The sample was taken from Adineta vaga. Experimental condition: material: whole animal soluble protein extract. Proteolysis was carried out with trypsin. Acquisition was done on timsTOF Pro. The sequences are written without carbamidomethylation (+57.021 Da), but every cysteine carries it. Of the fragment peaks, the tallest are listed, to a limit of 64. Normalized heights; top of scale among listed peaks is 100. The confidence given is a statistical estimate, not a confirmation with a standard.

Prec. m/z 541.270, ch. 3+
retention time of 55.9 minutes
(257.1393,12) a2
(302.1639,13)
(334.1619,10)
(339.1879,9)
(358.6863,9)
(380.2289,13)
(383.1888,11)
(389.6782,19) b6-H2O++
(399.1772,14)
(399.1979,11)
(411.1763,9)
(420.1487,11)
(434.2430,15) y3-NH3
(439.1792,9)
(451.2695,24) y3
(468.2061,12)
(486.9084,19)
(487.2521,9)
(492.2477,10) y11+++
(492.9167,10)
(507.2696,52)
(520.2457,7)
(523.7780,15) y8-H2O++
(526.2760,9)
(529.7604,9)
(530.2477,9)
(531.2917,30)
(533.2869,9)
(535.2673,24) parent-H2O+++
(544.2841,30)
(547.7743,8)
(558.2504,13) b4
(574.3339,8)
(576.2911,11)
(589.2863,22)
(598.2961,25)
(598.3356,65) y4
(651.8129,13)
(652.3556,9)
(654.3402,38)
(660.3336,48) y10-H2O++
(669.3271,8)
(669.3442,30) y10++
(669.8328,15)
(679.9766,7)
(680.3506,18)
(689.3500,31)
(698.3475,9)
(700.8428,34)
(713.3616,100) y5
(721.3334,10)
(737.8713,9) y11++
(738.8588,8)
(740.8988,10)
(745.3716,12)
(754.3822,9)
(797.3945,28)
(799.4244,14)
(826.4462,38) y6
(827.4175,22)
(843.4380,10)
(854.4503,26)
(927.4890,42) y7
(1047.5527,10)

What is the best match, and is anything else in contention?
#1 FHCLHTLDFLYR [0.99]